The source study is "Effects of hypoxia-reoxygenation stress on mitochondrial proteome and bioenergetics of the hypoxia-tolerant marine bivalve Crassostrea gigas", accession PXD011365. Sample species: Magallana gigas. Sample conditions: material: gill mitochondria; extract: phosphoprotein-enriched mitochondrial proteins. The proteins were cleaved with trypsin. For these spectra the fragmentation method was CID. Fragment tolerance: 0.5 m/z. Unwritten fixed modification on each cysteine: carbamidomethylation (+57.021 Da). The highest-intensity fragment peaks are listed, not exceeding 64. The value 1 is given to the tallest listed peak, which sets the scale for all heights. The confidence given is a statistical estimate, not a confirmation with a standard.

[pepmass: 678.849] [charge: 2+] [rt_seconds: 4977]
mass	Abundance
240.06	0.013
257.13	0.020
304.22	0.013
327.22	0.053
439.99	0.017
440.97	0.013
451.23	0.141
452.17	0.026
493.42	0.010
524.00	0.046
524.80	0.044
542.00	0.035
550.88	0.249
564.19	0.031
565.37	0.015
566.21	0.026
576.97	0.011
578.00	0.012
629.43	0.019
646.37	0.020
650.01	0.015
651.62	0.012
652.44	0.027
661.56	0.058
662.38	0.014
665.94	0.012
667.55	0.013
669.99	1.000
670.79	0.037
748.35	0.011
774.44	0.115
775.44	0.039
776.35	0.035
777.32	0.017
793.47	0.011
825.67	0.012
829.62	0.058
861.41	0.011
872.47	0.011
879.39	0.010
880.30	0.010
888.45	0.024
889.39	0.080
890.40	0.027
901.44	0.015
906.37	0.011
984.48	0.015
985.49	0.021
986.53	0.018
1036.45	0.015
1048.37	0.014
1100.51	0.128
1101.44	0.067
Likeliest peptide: QQPDNPLIFER
Confidence: secure, 99%
Chemical formula: C60H93N17O19
Monoisotopic mass: 1355.6834 Da
Explained intensity: 69%
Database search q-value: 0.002
Precursor neutral mass: 1355.683 Da
Order taken from the database: P3-N5, P6-L7, F9-R11
Peaks accounted for: parent-18^2+ = 669.99, y9^2+ = 550.88, y3 = 451.23, y9 = 1100.51, y6 = 774.44, b8-17 = 889.39, y9 13C = 1101.44, y4 = 564.19, b8-17 13C = 890.40, b5-17 = 566.21, y8-18 = 985.49, b2 = 257.13, y4 13C = 565.37